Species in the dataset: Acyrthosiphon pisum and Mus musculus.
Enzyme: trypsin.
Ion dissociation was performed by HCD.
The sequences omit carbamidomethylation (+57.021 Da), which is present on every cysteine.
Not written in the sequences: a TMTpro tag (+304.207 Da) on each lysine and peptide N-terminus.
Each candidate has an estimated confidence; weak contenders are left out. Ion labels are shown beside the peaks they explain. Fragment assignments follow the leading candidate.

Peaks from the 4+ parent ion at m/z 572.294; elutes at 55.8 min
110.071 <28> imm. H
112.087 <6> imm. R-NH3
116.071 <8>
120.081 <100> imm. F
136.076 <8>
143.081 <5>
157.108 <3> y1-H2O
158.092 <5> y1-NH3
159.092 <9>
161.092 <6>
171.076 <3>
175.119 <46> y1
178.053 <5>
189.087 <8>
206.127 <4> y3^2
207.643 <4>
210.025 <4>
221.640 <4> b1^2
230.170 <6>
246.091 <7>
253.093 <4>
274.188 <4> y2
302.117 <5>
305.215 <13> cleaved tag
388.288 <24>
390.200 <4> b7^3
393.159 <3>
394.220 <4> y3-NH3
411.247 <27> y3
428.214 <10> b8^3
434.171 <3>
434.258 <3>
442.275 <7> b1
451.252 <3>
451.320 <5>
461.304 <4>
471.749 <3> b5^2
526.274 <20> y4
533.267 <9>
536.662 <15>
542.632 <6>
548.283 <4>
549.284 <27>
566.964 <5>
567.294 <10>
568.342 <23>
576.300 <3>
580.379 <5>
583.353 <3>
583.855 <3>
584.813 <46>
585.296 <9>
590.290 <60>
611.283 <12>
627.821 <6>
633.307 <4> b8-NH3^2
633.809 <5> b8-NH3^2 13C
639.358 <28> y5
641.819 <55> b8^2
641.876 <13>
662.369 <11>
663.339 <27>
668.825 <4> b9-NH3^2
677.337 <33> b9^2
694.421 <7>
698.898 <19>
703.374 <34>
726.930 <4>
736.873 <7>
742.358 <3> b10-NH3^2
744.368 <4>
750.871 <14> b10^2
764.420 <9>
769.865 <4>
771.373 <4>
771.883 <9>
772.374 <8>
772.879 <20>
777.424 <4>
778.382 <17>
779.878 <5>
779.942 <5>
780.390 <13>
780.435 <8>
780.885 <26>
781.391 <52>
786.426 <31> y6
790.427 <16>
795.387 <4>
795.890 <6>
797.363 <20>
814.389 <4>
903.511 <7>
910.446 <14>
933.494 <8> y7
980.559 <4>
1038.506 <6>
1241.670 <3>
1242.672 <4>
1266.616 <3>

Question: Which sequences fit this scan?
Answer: HSPRCPENAFFLDHVR
Conf.: 99%
Probable co-eluting peptide: EDLQLWCHRR, 3+, precursor 572.97. Ions: b2 549.284, b3 662.369, b4 790.427, y5 814.389, b5 903.511